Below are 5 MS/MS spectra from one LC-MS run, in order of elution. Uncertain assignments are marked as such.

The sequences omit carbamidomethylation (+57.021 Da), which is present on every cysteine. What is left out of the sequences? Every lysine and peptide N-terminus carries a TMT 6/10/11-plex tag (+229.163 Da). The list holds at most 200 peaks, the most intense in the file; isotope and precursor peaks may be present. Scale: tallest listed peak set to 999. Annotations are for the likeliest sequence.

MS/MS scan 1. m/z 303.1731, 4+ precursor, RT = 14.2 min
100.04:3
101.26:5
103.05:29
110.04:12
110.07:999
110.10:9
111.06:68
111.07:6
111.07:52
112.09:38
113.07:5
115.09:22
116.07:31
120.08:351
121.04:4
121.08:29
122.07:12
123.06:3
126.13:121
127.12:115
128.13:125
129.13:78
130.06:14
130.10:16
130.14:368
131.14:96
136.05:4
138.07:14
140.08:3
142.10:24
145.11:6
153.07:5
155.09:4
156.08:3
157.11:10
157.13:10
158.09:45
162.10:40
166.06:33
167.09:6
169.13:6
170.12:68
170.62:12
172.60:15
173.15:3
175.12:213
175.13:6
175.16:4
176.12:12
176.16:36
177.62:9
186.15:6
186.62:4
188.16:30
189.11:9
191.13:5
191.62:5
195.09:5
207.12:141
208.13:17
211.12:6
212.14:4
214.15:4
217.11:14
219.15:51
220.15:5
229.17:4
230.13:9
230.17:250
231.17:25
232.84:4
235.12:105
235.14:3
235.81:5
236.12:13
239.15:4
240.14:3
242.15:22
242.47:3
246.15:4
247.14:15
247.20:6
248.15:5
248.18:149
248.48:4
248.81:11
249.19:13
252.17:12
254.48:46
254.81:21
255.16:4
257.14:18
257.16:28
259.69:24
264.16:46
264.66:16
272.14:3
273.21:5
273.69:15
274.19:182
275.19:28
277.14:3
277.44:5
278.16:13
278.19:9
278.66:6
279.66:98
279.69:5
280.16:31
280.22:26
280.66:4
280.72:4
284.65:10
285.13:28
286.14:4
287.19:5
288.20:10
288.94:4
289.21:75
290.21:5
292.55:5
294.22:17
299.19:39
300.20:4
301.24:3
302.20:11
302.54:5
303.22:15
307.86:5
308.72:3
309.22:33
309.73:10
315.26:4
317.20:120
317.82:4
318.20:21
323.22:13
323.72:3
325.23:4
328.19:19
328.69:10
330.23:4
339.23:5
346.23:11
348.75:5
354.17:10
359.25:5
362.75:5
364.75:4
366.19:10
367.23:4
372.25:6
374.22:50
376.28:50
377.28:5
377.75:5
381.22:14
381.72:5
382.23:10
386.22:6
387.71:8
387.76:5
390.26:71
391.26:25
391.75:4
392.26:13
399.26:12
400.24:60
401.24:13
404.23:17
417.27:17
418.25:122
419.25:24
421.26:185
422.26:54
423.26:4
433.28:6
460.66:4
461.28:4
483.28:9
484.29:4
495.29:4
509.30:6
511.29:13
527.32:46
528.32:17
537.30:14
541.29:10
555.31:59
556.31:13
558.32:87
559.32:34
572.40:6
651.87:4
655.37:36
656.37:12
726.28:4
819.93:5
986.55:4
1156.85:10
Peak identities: 175.12 [y1 +R], 274.19 [y2 +V], 421.26 [y3 +F], 558.32 [y4 +H], 279.66 [y4²⁺], 655.37 [y5 +P], 328.19 [y5²⁺], 317.20 [b1 +S], 418.25 [b2 +T], 555.31 [b3 +H], 278.16 [b3²⁺], 157.11 [y1-H2O], 158.09 [y1-NH3], 257.16 [y2-NH3], 404.23 [y3-NH3], 541.29 [y4-NH3], 400.24 [b2-H2O], 537.30 [b3-H2O], 289.21 [a1], 390.26 [a2], 527.32 [a3], 207.12 [int(HP-CO)], 219.15 [int(FV-CO)], 235.12 [int(HP)], 247.14 [int(FV)], 285.13 [int(HF)], 110.07 [Imm-H], 112.09 [Imm-R-NH3], 120.08 [Imm-F], 230.17 [tag ion], 126.13 [reporter ion], 127.12 [reporter ion], 128.13 [reporter ion], 129.13 [reporter ion], 130.14 [reporter ion], 131.14 [reporter ion], 121.08 [Imm-F 13C], 176.12 [y1 13C], 208.13 [int(HP-CO) 13C], 220.15 [int(FV-CO) 13C], 231.17 [tag ion 13C], 236.12 [int(HP) 13C], 275.19 [y2 13C], 278.66 [b3²⁺ 13C], 280.16 [y4²⁺ 13C], 280.66 [y4²⁺ 13C2], 286.14 [int(HF) 13C], 290.21 [a1 13C], 318.20 [b1 13C], 328.69 [y5²⁺ 13C], 391.26 [a2 13C], 392.26 [a2 13C2], 401.24 [b2-H2O 13C], 419.25 [b2 13C], 422.26 [y3 13C], 423.26 [y3 13C2], 528.32 [a3 13C], 556.31 [b3 13C], 559.32 [y4 13C], 656.37 [y5 13C]
Match: STHPHFVR, 99%
PTMs: only the fixed ones; Explained intensity: 73%

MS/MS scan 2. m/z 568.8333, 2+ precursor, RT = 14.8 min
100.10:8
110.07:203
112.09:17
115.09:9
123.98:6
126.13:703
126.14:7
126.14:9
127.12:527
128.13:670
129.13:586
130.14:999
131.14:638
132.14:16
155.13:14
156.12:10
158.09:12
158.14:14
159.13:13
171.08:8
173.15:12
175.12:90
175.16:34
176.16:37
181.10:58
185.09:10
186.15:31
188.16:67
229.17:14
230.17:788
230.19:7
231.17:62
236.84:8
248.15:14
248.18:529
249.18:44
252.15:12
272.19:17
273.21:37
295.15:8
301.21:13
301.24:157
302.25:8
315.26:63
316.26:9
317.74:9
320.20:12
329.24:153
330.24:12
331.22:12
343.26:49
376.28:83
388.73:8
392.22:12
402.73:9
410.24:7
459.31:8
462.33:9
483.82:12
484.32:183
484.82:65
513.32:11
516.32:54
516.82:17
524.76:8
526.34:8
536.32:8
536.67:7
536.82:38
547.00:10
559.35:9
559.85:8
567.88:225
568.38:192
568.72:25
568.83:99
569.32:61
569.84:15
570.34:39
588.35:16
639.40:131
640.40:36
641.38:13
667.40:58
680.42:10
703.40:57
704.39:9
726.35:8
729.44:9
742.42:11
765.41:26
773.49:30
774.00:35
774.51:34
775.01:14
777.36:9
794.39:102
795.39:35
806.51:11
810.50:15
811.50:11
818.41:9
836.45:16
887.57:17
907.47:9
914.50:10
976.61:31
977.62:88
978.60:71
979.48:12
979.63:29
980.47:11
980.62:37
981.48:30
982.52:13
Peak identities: no assignments
Match: unidentified

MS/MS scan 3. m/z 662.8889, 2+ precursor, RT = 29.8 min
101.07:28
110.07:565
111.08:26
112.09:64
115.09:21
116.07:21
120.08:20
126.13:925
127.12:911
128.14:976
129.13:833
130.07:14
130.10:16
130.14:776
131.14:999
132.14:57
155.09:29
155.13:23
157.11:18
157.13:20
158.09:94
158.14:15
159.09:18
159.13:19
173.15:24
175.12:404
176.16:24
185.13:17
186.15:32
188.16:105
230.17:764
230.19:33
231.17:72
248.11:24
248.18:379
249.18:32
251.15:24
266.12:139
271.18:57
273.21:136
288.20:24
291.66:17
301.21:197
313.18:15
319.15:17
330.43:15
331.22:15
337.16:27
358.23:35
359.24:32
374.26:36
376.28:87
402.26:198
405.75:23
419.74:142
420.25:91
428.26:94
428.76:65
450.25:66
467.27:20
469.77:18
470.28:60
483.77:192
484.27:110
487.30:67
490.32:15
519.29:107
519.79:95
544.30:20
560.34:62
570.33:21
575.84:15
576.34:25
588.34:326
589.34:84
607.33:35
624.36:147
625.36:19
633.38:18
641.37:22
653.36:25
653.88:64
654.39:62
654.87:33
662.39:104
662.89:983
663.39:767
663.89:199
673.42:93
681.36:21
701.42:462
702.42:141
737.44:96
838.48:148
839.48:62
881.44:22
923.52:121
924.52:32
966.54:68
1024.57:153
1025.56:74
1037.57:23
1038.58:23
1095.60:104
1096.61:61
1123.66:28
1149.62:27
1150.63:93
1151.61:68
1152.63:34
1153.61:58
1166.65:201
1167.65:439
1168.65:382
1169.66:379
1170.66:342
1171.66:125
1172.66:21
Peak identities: 175.12 [y1 +R], 288.20 [y2 +L], 359.24 [y3 +A], 487.30 [y4 +Q], 624.36 [y5 +H], 737.44 [y6 +L], 923.52 [y7 +W], 1024.57 [y8 +T], 301.21 [b1 +A], 402.26 [b2 +T], 588.34 [b3 +W], 701.42 [b4 +L], 838.48 [b5 +H], 419.74 [b5²⁺], 966.54 [b6 +Q], 483.77 [b6²⁺], 1037.57 [b7 +A], 519.29 [b7²⁺], 575.84 [b8²⁺ +L], 157.11 [y1-H2O], 158.09 [y1-NH3], 271.18 [y2-NH3], 470.28 [y4-NH3], 607.33 [y5-NH3], 570.33 [b3-H2O], 273.21 [a1], 374.26 [a2], 560.34 [a3], 673.42 [a4], 653.88 [parent-H2O²⁺], 662.89 [parent²⁺], 157.13 [int(AL-CO)], 185.13 [int(AL)], 251.15 [int(LH)], 266.12 [int(HQ)], 313.18 [int(QAL)], 337.16 [int(HQA)], 450.25 [int(LHQA)], 101.07 [Imm-Q], 110.07 [Imm-H], 112.09 [Imm-R-NH3], 159.09 [Imm-W], 230.17 [tag ion], 126.13 [reporter ion], 127.12 [reporter ion], 128.14 [reporter ion], 129.13 [reporter ion], 130.14 [reporter ion], 131.14 [reporter ion], 111.08 [Imm-H 13C], 132.14 [reporter ion 13C], 231.17 [tag ion 13C], 420.25 [b5²⁺ 13C], 484.27 [b6²⁺ 13C], 519.79 [b7²⁺ 13C], 589.34 [b3 13C], 625.36 [y5 13C], 654.39 [parent-H2O²⁺ 13C], 663.39 [parent²⁺ 13C], 663.89 [parent²⁺ 13C2], 702.42 [b4 13C], 839.48 [b5 13C], 1038.58 [b7 13C]
Match: ATWLHQALR, 99%
PTMs: only the fixed ones; Explained intensity: 77%

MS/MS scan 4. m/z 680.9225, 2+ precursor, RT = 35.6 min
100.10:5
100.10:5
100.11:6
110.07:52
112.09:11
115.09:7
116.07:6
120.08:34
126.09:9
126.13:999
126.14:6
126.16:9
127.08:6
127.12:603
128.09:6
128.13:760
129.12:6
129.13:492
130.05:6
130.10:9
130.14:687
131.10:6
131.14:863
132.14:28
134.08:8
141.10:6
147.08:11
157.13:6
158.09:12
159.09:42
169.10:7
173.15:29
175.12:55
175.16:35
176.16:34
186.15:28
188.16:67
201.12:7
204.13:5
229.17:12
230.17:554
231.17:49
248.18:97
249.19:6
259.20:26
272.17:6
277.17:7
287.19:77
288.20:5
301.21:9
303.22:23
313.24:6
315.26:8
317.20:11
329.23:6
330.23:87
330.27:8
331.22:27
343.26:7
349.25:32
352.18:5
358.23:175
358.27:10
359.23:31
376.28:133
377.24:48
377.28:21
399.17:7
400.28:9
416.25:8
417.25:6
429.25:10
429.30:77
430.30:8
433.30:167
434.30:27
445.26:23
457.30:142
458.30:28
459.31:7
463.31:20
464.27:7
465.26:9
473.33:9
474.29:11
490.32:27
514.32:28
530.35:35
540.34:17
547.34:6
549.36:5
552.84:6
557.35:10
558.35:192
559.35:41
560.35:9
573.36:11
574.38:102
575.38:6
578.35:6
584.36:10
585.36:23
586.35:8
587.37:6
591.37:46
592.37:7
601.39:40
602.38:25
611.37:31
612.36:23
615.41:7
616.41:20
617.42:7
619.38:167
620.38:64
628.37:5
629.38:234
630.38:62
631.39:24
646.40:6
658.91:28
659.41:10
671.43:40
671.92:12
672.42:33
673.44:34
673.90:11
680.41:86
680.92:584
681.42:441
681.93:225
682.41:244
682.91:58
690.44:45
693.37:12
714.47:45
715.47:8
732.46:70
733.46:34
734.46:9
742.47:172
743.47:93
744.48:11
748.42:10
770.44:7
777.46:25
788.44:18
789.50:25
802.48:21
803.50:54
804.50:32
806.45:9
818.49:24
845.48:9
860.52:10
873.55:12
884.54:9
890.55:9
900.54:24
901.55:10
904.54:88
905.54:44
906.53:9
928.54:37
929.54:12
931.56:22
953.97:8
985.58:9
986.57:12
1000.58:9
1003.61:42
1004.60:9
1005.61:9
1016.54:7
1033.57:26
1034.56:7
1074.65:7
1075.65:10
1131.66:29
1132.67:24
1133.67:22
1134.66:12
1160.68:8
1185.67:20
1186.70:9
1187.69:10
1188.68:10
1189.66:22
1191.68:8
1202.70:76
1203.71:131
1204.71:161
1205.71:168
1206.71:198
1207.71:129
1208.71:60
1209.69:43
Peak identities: no assignments
Match: none found

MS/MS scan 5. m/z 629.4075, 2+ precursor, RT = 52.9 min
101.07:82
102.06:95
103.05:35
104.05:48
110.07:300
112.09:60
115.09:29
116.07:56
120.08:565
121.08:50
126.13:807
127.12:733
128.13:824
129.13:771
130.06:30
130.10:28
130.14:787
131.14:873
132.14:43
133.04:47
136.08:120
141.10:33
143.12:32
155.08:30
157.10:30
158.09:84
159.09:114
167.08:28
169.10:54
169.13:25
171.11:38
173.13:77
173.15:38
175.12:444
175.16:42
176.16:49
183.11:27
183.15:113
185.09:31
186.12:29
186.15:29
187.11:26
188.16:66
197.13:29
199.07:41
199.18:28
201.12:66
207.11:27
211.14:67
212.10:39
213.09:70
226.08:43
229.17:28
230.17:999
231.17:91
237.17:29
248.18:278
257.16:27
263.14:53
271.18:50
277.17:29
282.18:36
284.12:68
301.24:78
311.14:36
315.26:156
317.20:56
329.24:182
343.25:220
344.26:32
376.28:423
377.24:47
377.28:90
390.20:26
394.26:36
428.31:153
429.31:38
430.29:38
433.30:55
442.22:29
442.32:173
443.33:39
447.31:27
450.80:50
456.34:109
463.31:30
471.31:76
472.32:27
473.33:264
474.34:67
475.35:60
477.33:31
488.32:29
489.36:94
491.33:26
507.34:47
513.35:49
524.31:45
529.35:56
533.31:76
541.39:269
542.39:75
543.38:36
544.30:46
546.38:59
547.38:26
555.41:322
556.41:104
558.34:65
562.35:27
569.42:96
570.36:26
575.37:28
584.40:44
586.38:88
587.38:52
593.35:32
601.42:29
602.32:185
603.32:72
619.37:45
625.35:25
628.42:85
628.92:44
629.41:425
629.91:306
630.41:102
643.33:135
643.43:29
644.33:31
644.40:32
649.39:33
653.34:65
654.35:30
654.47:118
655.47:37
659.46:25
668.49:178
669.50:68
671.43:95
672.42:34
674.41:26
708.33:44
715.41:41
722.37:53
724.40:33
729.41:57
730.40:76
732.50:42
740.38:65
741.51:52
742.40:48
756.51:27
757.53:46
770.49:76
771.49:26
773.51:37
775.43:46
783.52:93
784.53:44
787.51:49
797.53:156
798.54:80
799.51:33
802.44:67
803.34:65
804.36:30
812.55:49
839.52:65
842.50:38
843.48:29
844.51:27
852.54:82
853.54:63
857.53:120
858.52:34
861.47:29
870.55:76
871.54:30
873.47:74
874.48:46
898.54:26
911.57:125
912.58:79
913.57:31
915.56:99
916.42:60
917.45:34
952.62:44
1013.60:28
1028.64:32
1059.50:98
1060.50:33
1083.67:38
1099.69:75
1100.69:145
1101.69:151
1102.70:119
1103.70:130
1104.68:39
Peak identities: 175.12 [y1 +R], 488.32 [y4 +SIL], 787.51 [y7 +SLV], 394.26 [y7²⁺], 915.56 [y8 +Q], 343.25 [b1 +I], 471.31 [b2 +Q], 558.34 [b3 +S], 671.43 [b4 +L], 770.49 [b5 +V], 857.53 [b6 +S], 158.09 [y1-NH3], 271.18 [y2-NH3], 570.36 [y5-NH3], 839.52 [b6-H2O], 315.26 [a1], 643.43 [a4], 629.41 [parent²⁺], 101.07 [Imm-Q], 112.09 [Imm-R-NH3], 230.17 [tag ion], 126.13 [reporter ion], 127.12 [reporter ion], 128.13 [reporter ion], 129.13 [reporter ion], 130.14 [reporter ion], 131.14 [reporter ion], 132.14 [reporter ion 13C], 231.17 [tag ion 13C], 344.26 [b1 13C], 629.91 [parent²⁺ 13C], 630.41 [parent²⁺ 13C2], 771.49 [b5 13C]
Match: IQSLVSILR, 90%
PTMs: only the fixed ones; Explained intensity: 43%

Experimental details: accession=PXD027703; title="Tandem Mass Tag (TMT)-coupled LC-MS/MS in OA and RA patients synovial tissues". The specimen is from Homo sapiens. Synovial tissue lysed in SDT buffer (SDS, Tris, DTT), trypsin digestion, TMT labelling, high pH reversed-phase fractionation into fractions, LC-MS/MS on Q Exactive. Recorded for this sample: run type: fraction series; material: synovial tissue; mixed groups: rheumatoid arthritis pools and osteoarthritis pools; extract: high pH reversed-phase peptide fraction. Proteins were subjected to digestion with trypsin. MS instrument: Q Exactive | fragmentation: HCD.